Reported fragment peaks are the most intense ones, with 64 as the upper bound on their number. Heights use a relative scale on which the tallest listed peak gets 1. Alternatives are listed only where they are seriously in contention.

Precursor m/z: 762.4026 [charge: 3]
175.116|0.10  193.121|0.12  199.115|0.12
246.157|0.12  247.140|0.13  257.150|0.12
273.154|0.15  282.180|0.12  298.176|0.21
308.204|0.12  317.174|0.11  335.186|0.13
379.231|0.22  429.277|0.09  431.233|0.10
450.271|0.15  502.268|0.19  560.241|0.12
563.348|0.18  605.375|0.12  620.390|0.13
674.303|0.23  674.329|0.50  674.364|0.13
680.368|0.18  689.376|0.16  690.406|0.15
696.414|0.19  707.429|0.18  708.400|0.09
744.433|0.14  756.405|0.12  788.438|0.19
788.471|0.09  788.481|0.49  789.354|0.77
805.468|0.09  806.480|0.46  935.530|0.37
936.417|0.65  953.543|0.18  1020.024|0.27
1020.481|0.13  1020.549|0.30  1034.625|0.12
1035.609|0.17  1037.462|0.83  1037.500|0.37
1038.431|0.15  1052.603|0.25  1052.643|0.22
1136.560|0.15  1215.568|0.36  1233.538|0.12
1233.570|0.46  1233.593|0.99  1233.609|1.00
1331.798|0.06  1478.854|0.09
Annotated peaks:
y1	175.116
y2	246.157
b2	247.140
int(PLA)	282.180
int(PVT)	298.176
int(PPLA)	379.231
int(PPLAA)	450.271
y4	502.268
y6	674.329
b7	696.414
precursor-H2O+++	756.405
y7	789.354
b10-H2O	935.530
y8	936.417
b10	953.543
y20++	1020.024
y9	1037.462
b11	1052.603
y11-H2O	1215.568
y11	1233.593
b14-H2O	1331.798
b15-H2O	1478.854
Leading candidate: FVPPLAALGSVPVTFDGDQQAR (99%)
Modifications: none
Share of listed intensity explained: 48%
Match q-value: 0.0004
Measured neutral mass: 2284.186 Da

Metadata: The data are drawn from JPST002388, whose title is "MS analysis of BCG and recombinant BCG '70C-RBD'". The study checks expression of a recombinant fusion protein (MPB70 C-terminal region with the SARS-CoV-2 spike receptor-binding domain) in Mycobacterium bovis BCG. Culture filtrate and cell lysate of parental BCG and recombinant BCG 70C-RBD were separated by SDS-PAGE, and bands near 40 and 60 kDa were analysed by LC-MS/MS. The sample: organism: Mycobacterium bovis BCG; medium: Sauton medium; extract: SDS-PAGE gel band, in-gel trypsin digest. The digest was prepared with trypsin. Spectra were acquired on TripleTOF 5600.